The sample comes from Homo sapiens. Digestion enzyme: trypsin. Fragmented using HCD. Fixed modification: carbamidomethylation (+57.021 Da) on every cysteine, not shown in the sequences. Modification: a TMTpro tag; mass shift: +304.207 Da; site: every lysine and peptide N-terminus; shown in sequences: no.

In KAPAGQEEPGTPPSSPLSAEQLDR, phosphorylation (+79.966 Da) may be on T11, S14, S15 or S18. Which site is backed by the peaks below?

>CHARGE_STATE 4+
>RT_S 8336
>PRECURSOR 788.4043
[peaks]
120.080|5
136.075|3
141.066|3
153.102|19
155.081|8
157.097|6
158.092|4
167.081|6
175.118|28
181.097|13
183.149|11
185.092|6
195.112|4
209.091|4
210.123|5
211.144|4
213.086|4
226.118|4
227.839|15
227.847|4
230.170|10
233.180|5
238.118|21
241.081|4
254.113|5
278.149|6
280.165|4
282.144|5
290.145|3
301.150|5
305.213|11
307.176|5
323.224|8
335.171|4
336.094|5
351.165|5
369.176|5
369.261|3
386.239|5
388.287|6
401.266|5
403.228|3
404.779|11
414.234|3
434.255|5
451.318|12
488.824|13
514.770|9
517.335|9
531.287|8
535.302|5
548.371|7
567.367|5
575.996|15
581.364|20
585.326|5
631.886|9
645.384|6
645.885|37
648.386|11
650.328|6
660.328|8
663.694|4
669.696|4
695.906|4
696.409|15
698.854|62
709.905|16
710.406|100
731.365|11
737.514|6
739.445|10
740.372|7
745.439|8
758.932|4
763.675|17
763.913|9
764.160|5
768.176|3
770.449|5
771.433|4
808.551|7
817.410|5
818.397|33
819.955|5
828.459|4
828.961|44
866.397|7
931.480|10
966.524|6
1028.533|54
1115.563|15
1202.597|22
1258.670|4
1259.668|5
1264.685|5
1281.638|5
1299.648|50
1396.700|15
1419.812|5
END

With the modification at T11, the peptide reads KAPAGQEEPGT[Phospho]PPSSPLSAEQLDR. Evidence: y13^2 at 698.854, y11 at 1202.597 and y12 at 1299.648. Fits T11. Does not fit S14. Modification at T11 explains y13^2 at 698.854, y11 at 1202.597 and y12 at 1299.648; modification at S15 does not. T11 fits y13^2 at 698.854, y9 at 1028.533 and y12 at 1299.648; the alternative, S18, fails to.

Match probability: 99%
Assignments: 175.118 y1 +R; 290.145 y2 +D; 403.228 y3 +L; 531.287 y4 +Q; 660.328 y5 +E; 731.365 y6 +A; 818.397 y7 +S; 931.480 y8 +L; 1028.533 y9 +P; 514.770 y9^2; 1115.563 y10 +S; 1202.597 y11 +S; 1299.648 y12 +P; 650.328 y12^2; 1396.700 y13 +P; 698.854 y13^2; 866.397 y16^2 +PGT[Phospho]; 737.514 b1 +K; 369.261 b1^2; 808.551 b2 +A; 404.779 b2^2; 488.824 b4^2 +PA; 517.335 b5^2 +G; 581.364 b6^2 +Q; 645.885 b7^2 +E; 1419.812 b8 +E; 710.406 b8^2; 758.932 b9^2 +P; 158.092 y1-NH3; 1281.638 y12-H2O; 740.372 y14-H3PO4^2; 817.410 y16-H3PO4^2; 828.961 b11-H3PO4^2; 763.913 parent-H3PO4^4; 155.081 internal-PG; 157.097 internal-PS-CO; 167.081 internal-PS-H2O; 183.149 internal-PL-CO; 185.092 internal-PS; 195.112 internal-PP; 211.144 internal-PL; 226.118 internal-PAG; 282.144 internal-PPS; 336.094 internal-PGT[Phospho]; 369.176 internal-PPSS; 305.213 cleaved tag; 764.160 parent-H3PO4^4 M+1